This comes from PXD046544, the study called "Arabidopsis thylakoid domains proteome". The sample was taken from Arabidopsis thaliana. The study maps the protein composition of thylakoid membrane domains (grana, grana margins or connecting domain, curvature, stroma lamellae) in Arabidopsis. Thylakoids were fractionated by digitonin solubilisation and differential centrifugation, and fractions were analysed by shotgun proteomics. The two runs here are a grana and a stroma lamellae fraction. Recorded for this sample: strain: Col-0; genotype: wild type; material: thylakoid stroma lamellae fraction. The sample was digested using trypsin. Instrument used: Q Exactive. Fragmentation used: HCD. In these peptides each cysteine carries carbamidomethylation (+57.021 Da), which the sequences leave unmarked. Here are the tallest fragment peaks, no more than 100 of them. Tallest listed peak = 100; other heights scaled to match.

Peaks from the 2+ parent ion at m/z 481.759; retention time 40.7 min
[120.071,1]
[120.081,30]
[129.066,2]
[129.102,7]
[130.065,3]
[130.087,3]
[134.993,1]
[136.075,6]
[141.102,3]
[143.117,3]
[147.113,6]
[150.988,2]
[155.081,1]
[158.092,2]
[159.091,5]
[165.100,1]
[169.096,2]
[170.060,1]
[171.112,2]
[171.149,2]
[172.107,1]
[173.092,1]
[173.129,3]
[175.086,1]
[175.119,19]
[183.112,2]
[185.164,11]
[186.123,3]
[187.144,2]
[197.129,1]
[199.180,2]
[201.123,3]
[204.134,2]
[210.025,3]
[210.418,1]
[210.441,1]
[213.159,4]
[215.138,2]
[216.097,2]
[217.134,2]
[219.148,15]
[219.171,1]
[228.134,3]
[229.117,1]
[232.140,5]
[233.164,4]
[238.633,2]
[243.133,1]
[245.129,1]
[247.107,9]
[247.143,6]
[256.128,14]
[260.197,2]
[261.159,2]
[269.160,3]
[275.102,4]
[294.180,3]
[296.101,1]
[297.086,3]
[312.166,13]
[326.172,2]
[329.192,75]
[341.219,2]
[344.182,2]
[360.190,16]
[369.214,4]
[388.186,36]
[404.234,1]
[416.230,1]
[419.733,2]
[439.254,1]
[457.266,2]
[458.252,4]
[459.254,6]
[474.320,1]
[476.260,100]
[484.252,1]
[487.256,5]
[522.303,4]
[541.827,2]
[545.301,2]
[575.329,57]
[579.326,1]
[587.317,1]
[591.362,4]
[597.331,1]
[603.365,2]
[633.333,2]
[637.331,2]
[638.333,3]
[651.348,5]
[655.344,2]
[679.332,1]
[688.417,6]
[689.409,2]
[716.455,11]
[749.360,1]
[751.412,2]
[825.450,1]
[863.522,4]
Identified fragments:
  476.260 y4
  329.192 y3
  575.329 y5
  388.186 b3
  120.081 imm F
  175.119 y1
  360.190 a3
  219.148 int(VF-CO)
  312.166 y3-NH3
  185.164 int(IV-CO)
  247.107 a2
  688.417 y6
  247.143 int(VF)
  136.075 imm Y
  487.256 b4
  232.140 y2
  213.159 int(IV)
  275.102 b2
  458.252 y4-H2O
  158.092 y1-NH3
  217.134 int(FP-CO)
  238.633 y4^2
  155.081 int(PG)
  245.129 int(FP)
Assignment: (pyro)-QYIVFPGR
Assignment confidence: very strong
Next best: none
Mods: cyclisation to pyroglutamate on the N-terminus | Chemical formula: C47H67N11O11 | Theoretical neutral mass: 961.5022 Da | Matched intensity: 69% | Precursor neutral mass: 961.503 Da